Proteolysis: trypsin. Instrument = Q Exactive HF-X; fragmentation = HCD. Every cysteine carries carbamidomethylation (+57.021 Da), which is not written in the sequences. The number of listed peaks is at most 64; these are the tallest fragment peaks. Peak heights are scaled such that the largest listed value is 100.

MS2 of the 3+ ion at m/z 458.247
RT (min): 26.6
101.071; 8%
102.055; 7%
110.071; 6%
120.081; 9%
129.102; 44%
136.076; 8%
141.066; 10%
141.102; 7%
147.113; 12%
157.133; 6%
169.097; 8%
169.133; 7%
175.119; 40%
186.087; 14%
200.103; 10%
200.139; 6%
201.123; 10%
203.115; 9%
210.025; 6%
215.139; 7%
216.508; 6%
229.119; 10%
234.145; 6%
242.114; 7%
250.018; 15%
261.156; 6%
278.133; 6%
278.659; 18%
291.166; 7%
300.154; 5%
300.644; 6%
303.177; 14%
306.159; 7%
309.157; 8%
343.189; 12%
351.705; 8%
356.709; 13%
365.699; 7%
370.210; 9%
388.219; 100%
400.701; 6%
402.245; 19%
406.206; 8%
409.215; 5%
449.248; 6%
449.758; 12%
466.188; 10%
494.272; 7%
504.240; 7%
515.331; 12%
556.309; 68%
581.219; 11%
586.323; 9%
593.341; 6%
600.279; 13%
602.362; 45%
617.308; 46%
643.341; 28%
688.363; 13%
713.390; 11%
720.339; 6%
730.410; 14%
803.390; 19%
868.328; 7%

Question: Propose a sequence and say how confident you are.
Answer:
1. M(+15.99)KLNNLSPAPGSK: 99%

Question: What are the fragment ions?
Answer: 129.102 is y1-H2O, 147.113 is y1, 234.145 is y2, 242.114 is int. PGS, 278.659 is y6++, 291.166 is y3, 300.154 is b5-H2O++, 300.644 is b5-NH3++, 309.157 is b5++, 365.699 is b6++, 370.210 is y4-H2O, 388.219 is y4, 400.701 is b7-NH3++, 409.215 is b7++, 556.309 is y6, 600.279 is b5-NH3, 617.308 is b5, 643.341 is y7

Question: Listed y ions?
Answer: y1, y2, y3, y4, y6 and y7.

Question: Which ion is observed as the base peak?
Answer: Identity of m/z 388.219: y4 - the last 4 residues (PGSK), charge 1+.

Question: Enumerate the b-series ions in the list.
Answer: b5, b6 and b7.